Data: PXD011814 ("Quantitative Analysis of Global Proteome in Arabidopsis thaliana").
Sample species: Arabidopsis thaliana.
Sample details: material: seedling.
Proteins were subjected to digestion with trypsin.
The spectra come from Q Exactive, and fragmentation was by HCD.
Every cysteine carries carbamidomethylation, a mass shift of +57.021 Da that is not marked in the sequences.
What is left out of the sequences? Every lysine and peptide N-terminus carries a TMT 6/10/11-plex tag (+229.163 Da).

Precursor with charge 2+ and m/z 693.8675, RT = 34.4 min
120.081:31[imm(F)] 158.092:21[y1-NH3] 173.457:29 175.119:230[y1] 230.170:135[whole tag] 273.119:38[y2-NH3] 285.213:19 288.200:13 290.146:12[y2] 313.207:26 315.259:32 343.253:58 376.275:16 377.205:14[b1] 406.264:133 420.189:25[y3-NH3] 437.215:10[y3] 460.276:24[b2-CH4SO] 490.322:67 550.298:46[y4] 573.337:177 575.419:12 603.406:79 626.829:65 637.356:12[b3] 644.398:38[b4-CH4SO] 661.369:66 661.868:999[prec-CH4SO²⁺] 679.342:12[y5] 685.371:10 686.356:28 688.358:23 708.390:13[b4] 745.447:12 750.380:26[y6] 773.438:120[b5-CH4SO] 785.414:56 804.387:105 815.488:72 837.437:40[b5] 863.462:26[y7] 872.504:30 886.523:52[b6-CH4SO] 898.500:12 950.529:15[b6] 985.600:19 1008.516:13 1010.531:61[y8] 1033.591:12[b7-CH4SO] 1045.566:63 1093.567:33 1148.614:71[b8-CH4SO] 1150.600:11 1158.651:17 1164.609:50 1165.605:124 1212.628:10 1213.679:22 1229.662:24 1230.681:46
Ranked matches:
1) M(ox)FLAEIFDR, probability 0.99
PTMs: oxidation on M1 | Theoretical neutral mass: 1385.7216 Da | Error: -0.8 ppm | Share of listed intensity explained: 57% | Cleavages seen: 8 of 8 | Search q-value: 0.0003 | Precursor neutral mass: 1385.720 Da | Residues the ladder does not order: none
Looks chimeric with: IFLPDGLLDR, charge 2, m/z 694.41; its peaks: b2 490.322, y5 573.337, b3 603.406, y6 688.358, y7 785.414, b5 815.488, b6 872.504, y8 898.500, y9 1045.566